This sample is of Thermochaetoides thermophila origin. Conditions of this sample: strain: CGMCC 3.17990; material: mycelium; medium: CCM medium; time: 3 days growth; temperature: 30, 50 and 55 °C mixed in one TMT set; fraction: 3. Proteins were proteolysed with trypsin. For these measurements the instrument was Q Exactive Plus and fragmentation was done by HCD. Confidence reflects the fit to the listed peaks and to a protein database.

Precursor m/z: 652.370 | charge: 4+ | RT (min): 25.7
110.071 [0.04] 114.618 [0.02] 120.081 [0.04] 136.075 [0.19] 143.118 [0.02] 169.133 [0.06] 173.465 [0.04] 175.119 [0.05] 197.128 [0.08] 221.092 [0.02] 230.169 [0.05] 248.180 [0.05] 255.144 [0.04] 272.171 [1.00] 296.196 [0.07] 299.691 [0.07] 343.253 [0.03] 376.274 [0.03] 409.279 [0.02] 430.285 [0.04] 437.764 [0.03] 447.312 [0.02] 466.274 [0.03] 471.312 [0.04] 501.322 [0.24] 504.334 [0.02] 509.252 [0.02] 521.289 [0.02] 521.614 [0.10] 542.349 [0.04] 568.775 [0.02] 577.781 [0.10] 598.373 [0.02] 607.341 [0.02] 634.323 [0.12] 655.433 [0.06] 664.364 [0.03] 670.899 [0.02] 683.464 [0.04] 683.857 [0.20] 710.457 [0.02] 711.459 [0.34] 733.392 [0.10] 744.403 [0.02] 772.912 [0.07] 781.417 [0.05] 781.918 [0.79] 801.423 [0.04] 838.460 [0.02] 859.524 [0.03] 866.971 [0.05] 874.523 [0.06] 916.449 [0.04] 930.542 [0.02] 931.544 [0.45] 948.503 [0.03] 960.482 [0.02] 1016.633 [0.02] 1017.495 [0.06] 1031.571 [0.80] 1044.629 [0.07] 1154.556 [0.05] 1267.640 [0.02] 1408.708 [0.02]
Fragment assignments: 110.071 is imm. H, 136.075 is imm. Y, 169.133 is internal-PV-CO, 197.128 is internal-PV, 221.092 is internal-YG, 230.169 is cleaved tag, 296.196 is internal-PVV, 376.274 is y1, 409.279 is internal-IPVV, 430.285 is b2, 447.312 is y2, 501.322 is b3, 509.252 is y6++, 521.614 is y11+++, 568.775 is y7-H2O++, 577.781 is y7++, 598.373 is b4, 607.341 is y3, 634.323 is y8++, 683.464 is a5, 683.857 is y9++, 711.459 is b5, 733.392 is y10++, 744.403 is b18+++, 772.912 is y11-H2O++, 781.918 is y11++, 801.423 is y4, 838.460 is y12++, 866.971 is y13++, 874.523 is b6, 916.449 is y5, 931.544 is b7, 948.503 is y14++, 1016.633 is a8, 1017.495 is y6, 1044.629 is b8, 1154.556 is y7, 1267.640 is y8
First choice: (+229.16)-SIAPLYGIPVVLHTDH(+57.02)C(+57.02)AK(+229.16) 0.60; or (+229.16)-SIAPLYGIPVVLHTD(+57.02)HC(+57.02)AK(+229.16) 0.15